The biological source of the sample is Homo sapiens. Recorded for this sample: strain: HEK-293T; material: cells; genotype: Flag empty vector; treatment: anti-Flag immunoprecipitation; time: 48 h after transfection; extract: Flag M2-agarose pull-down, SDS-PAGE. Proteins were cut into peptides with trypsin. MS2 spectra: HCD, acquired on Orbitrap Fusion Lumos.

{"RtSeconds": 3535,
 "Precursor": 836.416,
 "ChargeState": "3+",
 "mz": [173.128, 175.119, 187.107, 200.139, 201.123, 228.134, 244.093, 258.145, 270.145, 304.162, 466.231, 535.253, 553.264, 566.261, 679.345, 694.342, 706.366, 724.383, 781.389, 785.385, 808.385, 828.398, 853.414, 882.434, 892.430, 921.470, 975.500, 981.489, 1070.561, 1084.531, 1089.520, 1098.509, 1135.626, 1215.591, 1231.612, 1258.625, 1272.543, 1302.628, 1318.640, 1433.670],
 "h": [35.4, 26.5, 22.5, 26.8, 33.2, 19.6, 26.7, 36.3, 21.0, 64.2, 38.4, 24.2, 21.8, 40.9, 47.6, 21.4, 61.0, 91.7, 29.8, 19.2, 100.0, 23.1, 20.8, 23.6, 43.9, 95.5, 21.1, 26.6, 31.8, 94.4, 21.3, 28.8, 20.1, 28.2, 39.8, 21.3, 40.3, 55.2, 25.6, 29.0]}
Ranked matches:
* VIHC(pam)TVPPGVDSFYLEIFDER | moderate, 70%
Measured neutral mass: 2506.226 Da
Fragment matches:
175.12  y_1
304.16  y_2
566.26  y_4
679.35  y_5
808.39  y_6
921.47  y_7
1084.53  y_8
1231.61  y_9
1318.64  y_10
1433.67  y_11
892.43  y_15^2
724.38  b_6
975.50  b_9
706.37  b_6-18
1258.63  b_12-18
173.13  int. TV-28
201.12  int. TV
466.23  int. PPGVD
553.26  int. FYLE